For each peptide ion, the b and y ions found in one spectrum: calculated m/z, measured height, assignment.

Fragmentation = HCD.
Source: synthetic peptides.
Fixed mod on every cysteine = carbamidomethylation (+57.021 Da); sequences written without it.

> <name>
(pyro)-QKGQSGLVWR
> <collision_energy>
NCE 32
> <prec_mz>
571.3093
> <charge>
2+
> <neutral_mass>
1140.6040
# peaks
(175.119; 30) [y(1)]
(240.134; 63) [b(2)]
(297.156; 16) [b(3)]
(361.198; 53) [y(2)]
(425.214; 21) [b(4)]
(460.267; 39) [y(3)]
(484.253; 2) [b(9)++]
(512.246; 6) [b(5)]
(515.793; 5) [y(9)++]
(569.268; 2) [b(6)]
(573.351; 16) [y(4)]
(630.372; 63) [y(5)]
(682.352; 6) [b(7)]
(717.404; 100) [y(6)]
(781.420; 7) [b(8)]
(845.463; 17) [y(7)]
(902.484; 67) [y(8)]
(967.500; 2) [b(9)]
END

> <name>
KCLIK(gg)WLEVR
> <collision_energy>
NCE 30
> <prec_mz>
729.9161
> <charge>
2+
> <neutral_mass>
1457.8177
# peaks
(175.119; 37) [y(1)]
(274.187; 61) [y(2)]
(289.133; 23) [b(2)]
(402.217; 18) [b(3)]
(403.230; 36) [y(3)]
(515.301; 22) [b(4)]
(516.314; 31) [y(4)]
(665.869; 21) [y(9)++]
(702.393; 78) [y(5)]
(757.439; 20) [b(5)]
(943.518; 11) [b(6)]
(944.531; 100) [y(6)]
(1056.602; 11) [b(7)]
(1057.615; 70) [y(7)]
(1170.699; 89) [y(8)]
(1185.645; 22) [b(8)]
(1330.730; 63) [y(9)]
END

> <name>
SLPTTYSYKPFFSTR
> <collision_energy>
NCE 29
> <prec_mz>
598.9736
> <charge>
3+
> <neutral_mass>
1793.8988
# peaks
(175.119; 3) [y(1)]
(201.123; 19) [b(2)]
(363.199; 4) [y(3)]
(377.698; 23) [y(6)++]
(441.745; 5) [y(7)++]
(510.267; 9) [y(4)]
(523.277; 2) [y(8)++]
(566.793; 10) [y(9)++]
(648.325; 17) [y(10)++]
(657.336; 8) [y(5)]
(698.848; 48) [y(11)++]
(749.372; 46) [y(12)++]
(750.367; 18) [b(7)]
(754.388; 85) [y(6)]
(797.899; 100) [y(13)++]
(882.483; 11) [y(7)]
(1045.547; 8) [y(8)]
(1132.579; 11) [y(9)]
(1295.642; 4) [y(10)]
(1396.690; 2) [y(11)]
END

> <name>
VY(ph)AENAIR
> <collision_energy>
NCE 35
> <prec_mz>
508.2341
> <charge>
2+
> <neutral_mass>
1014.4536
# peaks
(175.119; 24) [y(1)]
(288.203; 6) [y(2)]
(343.105; 37) [b(2)]
(359.240; 9) [y(3)]
(414.142; 8) [b(3)]
(473.283; 28) [y(4)]
(543.185; 2) [b(4)]
(602.326; 20) [y(5)]
(673.363; 100) [y(6)]
(728.265; 1) [b(6)]
(916.392; 67) [y(7)]
END

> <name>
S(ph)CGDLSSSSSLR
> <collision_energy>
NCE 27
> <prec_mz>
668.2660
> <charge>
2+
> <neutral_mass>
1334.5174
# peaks
(175.119; 8) [y(1)]
(328.036; 8) [b(2)]
(375.235; 8) [y(3)]
(462.267; 7) [y(4)]
(500.085; 10) [b(4)]
(549.299; 17) [y(5)]
(636.331; 48) [y(6)]
(723.363; 100) [y(7)]
(836.447; 31) [y(8)]
(951.474; 54) [y(9)]
(1008.496; 32) [y(10)]
END

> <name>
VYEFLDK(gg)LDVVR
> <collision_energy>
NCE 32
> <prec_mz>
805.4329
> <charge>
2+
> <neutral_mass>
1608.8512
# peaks
(175.119; 19) [y(1)]
(263.139; 51) [b(2)]
(274.187; 16) [y(2)]
(373.256; 25) [y(3)]
(392.182; 42) [b(3)]
(479.769; 5) [y(7)++]
(488.283; 27) [y(4)]
(536.311; 12) [y(8)++]
(539.250; 8) [b(4)]
(601.367; 32) [y(5)]
(609.846; 13) [y(9)++]
(674.367; 7) [y(10)++]
(755.899; 5) [y(11)++]
(843.505; 45) [y(6)]
(958.532; 100) [y(7)]
(1071.616; 76) [y(8)]
(1218.684; 62) [y(9)]
(1347.727; 45) [y(10)]
(1510.790; 5) [y(11)]
END

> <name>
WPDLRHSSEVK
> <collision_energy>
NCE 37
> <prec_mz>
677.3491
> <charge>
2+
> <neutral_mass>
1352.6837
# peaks
(147.113; 100) [y(1)]
(246.181; 48) [y(2)]
(284.139; 8) [b(2)]
(375.224; 9) [y(3)]
(399.166; 8) [b(3)]
(478.270; 38) [y(8)++]
(512.250; 7) [b(4)]
(535.783; 8) [y(9)++]
(554.762; 7) [b(9)++]
(584.309; 38) [y(10)++]
(668.352; 18) [b(5)]
(686.347; 14) [y(6)]
(805.410; 7) [b(6)]
(842.448; 9) [y(7)]
(955.532; 43) [y(8)]
(1070.559; 22) [y(9)]
(1108.517; 53) [b(9)]
(1167.612; 36) [y(10)]
(1207.585; 7) [b(10)]
END